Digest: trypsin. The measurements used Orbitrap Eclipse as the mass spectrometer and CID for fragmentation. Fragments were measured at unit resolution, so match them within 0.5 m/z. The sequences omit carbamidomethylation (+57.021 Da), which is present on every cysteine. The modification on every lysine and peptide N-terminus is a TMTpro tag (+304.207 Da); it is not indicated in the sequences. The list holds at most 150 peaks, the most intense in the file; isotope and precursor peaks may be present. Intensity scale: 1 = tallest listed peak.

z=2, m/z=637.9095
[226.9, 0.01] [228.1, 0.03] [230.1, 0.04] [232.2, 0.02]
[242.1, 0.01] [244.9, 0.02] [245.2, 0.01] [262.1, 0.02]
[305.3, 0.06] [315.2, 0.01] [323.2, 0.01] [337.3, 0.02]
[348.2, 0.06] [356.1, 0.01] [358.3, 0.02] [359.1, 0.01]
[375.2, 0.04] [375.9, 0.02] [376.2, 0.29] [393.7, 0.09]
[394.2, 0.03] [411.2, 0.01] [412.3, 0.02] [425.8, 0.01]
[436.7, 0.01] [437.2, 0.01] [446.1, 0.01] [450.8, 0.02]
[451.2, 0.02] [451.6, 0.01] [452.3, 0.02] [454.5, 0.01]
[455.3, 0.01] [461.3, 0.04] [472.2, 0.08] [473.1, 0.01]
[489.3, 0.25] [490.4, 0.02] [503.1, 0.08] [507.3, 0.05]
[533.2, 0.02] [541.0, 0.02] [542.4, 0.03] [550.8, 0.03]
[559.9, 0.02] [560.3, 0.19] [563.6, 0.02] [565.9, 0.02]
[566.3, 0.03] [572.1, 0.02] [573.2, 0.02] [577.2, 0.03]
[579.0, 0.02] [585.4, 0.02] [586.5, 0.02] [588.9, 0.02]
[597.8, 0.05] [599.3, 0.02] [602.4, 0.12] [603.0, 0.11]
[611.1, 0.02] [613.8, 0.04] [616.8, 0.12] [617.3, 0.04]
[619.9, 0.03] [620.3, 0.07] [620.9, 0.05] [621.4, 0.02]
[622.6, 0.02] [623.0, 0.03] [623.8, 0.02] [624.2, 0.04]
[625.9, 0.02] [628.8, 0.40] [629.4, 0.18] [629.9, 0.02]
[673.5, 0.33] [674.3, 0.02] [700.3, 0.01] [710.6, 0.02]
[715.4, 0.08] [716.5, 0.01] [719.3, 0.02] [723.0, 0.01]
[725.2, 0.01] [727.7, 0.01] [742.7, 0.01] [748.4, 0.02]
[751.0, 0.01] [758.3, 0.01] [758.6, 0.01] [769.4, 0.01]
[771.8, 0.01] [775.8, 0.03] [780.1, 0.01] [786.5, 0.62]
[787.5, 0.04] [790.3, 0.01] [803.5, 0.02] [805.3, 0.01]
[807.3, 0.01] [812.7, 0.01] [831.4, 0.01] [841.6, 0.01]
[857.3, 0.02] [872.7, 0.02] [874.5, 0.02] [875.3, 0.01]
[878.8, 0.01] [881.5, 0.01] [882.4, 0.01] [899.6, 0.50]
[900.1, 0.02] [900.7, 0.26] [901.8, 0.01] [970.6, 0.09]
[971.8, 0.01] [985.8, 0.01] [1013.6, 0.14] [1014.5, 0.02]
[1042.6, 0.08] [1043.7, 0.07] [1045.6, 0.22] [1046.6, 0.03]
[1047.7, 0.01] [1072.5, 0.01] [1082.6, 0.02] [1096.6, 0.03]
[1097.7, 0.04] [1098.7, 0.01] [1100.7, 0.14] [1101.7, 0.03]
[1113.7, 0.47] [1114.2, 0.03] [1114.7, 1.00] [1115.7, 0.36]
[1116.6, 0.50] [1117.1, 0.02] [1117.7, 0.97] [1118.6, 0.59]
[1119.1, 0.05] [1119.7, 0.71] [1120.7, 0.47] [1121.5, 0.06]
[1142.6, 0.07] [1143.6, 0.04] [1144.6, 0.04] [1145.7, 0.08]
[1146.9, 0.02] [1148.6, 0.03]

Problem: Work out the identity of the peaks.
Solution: a1 at 348.2; y3 at 375.2; b1 at 376.2; y7^2 at 393.7; a2 at 461.3; y4-NH3 at 472.2; y4-NH3 M+1 at 473.1; y4 or b2 at 489.3; b3-H2O at 542.4; b3 at 560.3; y5 at 602.4; parent-H2O^2 at 628.8; b4 at 673.5; b4 M+1 at 674.3; y6 at 715.4; y6 M+1 at 716.5; y7 at 786.5; y7 M+1 at 787.5; y8 at 899.6; b7 at 1013.6; b7 M+1 at 1014.5; b8-H2O at 1082.6; b8 at 1100.7; b8 M+1 at 1101.7

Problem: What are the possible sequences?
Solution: AIALLNLSR
Certainty: very high, 99%